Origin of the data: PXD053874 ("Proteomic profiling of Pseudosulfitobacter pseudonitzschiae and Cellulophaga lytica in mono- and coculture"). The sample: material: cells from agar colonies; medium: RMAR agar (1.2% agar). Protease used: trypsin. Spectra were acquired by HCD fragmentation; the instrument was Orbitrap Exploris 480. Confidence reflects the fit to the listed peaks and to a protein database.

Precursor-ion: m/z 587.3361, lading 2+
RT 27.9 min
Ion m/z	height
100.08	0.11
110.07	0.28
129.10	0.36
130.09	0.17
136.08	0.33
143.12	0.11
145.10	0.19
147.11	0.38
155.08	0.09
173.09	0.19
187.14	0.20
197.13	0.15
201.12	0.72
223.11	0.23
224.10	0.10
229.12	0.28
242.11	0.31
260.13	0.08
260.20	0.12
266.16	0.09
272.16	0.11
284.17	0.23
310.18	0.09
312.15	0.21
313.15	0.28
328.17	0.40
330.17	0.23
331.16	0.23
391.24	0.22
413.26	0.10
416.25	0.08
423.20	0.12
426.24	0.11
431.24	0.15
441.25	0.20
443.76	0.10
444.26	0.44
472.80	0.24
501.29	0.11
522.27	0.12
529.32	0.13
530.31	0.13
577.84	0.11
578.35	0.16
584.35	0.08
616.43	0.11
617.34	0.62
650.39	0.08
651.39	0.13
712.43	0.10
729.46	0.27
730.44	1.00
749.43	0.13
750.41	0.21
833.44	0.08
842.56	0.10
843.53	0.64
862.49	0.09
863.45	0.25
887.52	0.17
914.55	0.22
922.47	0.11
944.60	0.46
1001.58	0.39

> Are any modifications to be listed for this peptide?
No modification to report.

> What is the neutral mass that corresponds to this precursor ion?
1172.658 Da, where the mass equals 2 times (m/z − 1.00728).

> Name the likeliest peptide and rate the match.
1. ATSALISVFHK (99%)

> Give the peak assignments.
mz,ion
147.11,y1 +K
284.17,y2 +H
431.24,y3 +F
530.31,y4 +V
617.34,y5 +S
914.55,y8 +ALI
1001.58,y9 +S
501.29,y9²⁺
173.09,b2 +AT
260.13,b3 +S
331.16,b4 +A
129.10,y1-H2O
130.09,y1-NH3
266.16,y2-H2O
413.26,y7-H2O²⁺
155.08,b2-H2O
242.11,b3-H2O
313.15,b4-H2O
426.24,b5-H2O
145.10,a2
272.16,int SAL
110.07,H immonium